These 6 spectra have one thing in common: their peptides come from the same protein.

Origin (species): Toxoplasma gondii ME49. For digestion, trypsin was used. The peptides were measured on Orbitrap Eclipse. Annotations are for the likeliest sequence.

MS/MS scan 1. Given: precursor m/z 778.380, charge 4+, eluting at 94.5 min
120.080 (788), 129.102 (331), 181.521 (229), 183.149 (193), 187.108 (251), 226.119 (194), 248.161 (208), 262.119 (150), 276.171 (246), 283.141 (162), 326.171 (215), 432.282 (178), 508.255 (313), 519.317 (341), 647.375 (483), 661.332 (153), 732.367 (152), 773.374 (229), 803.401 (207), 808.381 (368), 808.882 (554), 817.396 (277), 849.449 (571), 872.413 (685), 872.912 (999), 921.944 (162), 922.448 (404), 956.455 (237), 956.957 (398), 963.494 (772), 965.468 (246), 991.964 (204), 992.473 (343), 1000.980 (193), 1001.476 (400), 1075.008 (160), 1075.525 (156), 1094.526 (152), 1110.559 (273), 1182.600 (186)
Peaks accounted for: 120.080 is immonium F; 129.102 is y1-H2O; 187.108 is internal VS; 248.161 is y2; 262.119 is internal FN; 276.171 is b2; 432.282 is y4; 519.317 is y5; 647.375 is y6; 661.332 is b6; 732.367 is b7; 803.401 is b8; 808.381 is b16 2+; 808.882 is b16 2+ M+1; 817.396 is y24 3+; 849.449 is y8; 872.413 is b17 2+; 872.912 is b17 2+ M+1; 921.944 is b18 2+; 956.455 is b19-H2O 2+; 956.957 is b19-NH3 2+; 963.494 is y9; 965.468 is b19 2+; 991.964 is b20-H2O 2+; 992.473 is b20-NH3 2+; 1000.980 is b20 2+; 1001.476 is b20 2+ M+1; 1110.559 is y10
Sequence: FKQDAAAAAEAADHFAQVSAFNAMQSALTK
Certainty: 0.99

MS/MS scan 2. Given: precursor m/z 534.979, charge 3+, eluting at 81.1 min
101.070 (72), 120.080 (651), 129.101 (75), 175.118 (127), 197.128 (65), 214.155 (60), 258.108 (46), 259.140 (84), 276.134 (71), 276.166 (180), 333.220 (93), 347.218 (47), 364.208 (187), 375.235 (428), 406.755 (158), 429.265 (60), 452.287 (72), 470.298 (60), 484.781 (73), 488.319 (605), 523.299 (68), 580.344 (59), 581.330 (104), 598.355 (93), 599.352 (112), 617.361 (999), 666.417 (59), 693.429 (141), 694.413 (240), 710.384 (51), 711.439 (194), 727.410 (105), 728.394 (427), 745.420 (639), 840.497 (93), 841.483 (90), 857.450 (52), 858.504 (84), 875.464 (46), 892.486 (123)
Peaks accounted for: 101.070 is a1; 120.080 is immonium F; 175.118 is y1; 214.155 is a2; 258.108 is internal QE; 259.140 is y2-NH3; 276.134 is internal FQ; 276.166 is y2; 347.218 is b6-H2O 2+; 364.208 is y6-H2O 2+; 375.235 is y3; 452.287 is b4-NH3; 470.298 is internal LKVE; 484.781 is b8-H2O 2+; 488.319 is y4; 580.344 is b5-H2O; 581.330 is b5-NH3; 598.355 is b5; 599.352 is y5-H2O; 617.361 is y5; 693.429 is b6-H2O; 694.413 is b6-NH3; 711.439 is b6; 727.410 is y6-H2O; 728.394 is y6-NH3; 745.420 is y6; 840.497 is b7-H2O; 841.483 is b7-NH3; 858.504 is b7; 875.464 is y7-NH3; 892.486 is y7
Sequence: QLKVELFQEIVTR
Certainty: 0.99

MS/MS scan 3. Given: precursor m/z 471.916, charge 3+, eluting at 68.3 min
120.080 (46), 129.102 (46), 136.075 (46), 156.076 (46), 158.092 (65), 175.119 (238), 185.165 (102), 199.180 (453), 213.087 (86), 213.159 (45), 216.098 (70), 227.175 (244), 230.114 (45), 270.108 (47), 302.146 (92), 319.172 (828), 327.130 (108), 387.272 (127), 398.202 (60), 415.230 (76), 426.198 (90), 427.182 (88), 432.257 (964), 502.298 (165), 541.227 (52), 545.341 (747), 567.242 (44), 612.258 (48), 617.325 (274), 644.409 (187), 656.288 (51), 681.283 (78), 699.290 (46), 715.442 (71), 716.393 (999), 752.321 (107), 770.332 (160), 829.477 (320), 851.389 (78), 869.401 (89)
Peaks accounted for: 158.092 is y1-NH3; 175.119 is y1; 185.165 is internal VI-CO; 213.087 is internal PD; 213.159 is internal VI; 230.114 is internal ASA; 270.108 is internal GPD; 302.146 is y3-NH3; 319.172 is y3; 327.130 is b4; 398.202 is a5; 415.230 is y4-NH3; 426.198 is b5; 427.182 is internal PDVD; 432.257 is y4; 541.227 is b6; 545.341 is y5; 612.258 is b7; 644.409 is y6; 681.283 is b8-H2O; 699.290 is b8; 715.442 is y7; 752.321 is b9-H2O; 770.332 is b9; 851.389 is b10-H2O; 869.401 is b10
Sequence: GGPDVDASAVILGSR
Certainty: 0.99
Further peaks fit a co-eluting peptide: ILVDDLVR, 2+, precursor 471.79. Ions: 227.175 is b2; 387.272 is y3; 502.298 is y4; 617.325 is y5; 716.393 is y6; 829.477 is y7

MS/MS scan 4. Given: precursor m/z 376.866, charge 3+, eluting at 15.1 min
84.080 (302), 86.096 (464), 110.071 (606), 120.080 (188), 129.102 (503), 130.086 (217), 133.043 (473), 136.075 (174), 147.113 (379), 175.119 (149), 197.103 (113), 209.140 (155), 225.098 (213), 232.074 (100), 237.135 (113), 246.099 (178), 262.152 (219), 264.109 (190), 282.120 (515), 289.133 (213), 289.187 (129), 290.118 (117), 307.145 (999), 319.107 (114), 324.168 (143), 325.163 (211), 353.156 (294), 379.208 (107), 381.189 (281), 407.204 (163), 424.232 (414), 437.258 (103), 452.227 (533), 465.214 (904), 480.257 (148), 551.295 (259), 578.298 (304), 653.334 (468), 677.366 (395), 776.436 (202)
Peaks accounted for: 84.080 is immonium K-NH3; 86.096 is immonium L/I; 110.071 is immonium H; 129.102 is y1-H2O; 130.086 is y1-NH3; 133.043 is immonium C(cam); 147.113 is y1; 197.103 is internal SH-CO; 209.140 is internal HV-CO; 225.098 is internal SH; 232.074 is internal AC[Carbamidomethyl]; 237.135 is internal HV; 264.109 is internal GSH-H2O; 282.120 is internal GSH; 289.133 is y2-H2O; 290.118 is y2-NH3; 307.145 is y2; 319.107 is internal SAC[Carbamidomethyl]; 324.168 is internal SHV; 325.163 is a4; 353.156 is b4; 381.189 is internal GSHV; 424.232 is a5; 452.227 is b5; 465.214 is y4; 551.295 is b6; 578.298 is y5; 677.366 is y6; 776.436 is y7
Sequence: AGSHVVLSAC[Carbamidomethyl]K
Certainty: 0.99

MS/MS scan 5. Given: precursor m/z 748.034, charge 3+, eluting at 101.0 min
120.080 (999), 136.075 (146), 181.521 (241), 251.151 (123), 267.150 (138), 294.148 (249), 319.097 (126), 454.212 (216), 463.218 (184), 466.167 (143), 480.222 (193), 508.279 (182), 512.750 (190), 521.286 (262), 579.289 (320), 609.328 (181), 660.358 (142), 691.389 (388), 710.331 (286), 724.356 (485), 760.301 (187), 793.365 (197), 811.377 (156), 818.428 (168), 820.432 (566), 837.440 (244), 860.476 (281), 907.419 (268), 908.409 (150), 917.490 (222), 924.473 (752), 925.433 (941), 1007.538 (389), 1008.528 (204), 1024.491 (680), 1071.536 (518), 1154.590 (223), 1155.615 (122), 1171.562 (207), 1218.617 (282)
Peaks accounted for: 120.080 is immonium F; 251.151 is b2; 294.148 is y2; 454.212 is b8-H2O 2+; 463.218 is b8 2+; 480.222 is b4; 508.279 is y4; 512.750 is b9 2+; 579.289 is b5; 609.328 is y5; 660.358 is y6-CH4SO; 710.331 is b6; 724.356 is y6; 793.365 is b7-H2O; 811.377 is b7; 837.440 is y7; 860.476 is y8-CH4SO; 907.419 is b8-H2O; 924.473 is y8; 925.433 is b8; 1007.538 is y9-CH4SO; 1024.491 is b9; 1071.536 is y9; 1171.562 is b10; 1218.617 is y10
Sequence: LHNDVMTNVFFSLDTTLM[Oxidation]K
Certainty: 0.99

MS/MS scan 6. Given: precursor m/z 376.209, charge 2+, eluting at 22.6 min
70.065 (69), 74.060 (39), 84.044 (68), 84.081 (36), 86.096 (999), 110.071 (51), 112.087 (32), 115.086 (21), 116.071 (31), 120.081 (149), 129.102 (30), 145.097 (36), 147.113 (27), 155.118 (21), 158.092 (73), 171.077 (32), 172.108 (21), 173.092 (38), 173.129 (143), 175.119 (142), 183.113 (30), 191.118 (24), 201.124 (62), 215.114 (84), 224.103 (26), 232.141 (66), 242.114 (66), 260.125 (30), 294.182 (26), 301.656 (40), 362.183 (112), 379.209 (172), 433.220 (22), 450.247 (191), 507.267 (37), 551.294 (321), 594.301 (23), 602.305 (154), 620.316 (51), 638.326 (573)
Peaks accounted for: 74.060 is immonium T; 86.096 is immonium L/I; 112.087 is immonium R-NH3; 120.081 is immonium F; 145.097 is internal TA-CO; 158.092 is y1-NH3; 173.092 is internal TA; 173.129 is a2; 175.119 is y1; 183.113 is b2-H2O; 201.124 is b2; 215.114 is y2-NH3; 232.141 is y2; 242.114 is internal STA-H2O; 260.125 is internal STA; 362.183 is y3-NH3; 379.209 is y3; 433.220 is y4-NH3; 450.247 is y4; 551.294 is y5; 620.316 is y6-H2O; 638.326 is y6
Sequence: ISTAFGR
Certainty: 0.99

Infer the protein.
Rhoptry neck protein RON5 (RON5, S8ERS3).